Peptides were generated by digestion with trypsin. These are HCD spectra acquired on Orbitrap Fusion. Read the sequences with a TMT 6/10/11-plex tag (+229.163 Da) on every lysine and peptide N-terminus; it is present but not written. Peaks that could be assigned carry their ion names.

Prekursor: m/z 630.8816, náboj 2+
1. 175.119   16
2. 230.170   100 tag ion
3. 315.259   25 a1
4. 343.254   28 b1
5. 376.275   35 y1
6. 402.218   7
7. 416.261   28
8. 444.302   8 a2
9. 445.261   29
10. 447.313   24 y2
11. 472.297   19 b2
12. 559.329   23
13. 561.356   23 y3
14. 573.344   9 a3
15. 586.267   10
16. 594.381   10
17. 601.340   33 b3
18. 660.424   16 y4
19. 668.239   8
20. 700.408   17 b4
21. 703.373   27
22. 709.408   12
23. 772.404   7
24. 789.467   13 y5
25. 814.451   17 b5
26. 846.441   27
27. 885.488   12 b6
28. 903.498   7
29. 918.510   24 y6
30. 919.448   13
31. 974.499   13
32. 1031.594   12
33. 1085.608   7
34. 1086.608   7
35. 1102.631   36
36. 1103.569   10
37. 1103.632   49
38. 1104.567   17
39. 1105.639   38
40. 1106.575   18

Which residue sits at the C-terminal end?
Lysine (K)

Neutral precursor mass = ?
(m/z − 1.00728) × 2 = 1259.749 Da.

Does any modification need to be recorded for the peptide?
Nope.

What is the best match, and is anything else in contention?
IEEVNAK, probability 0.99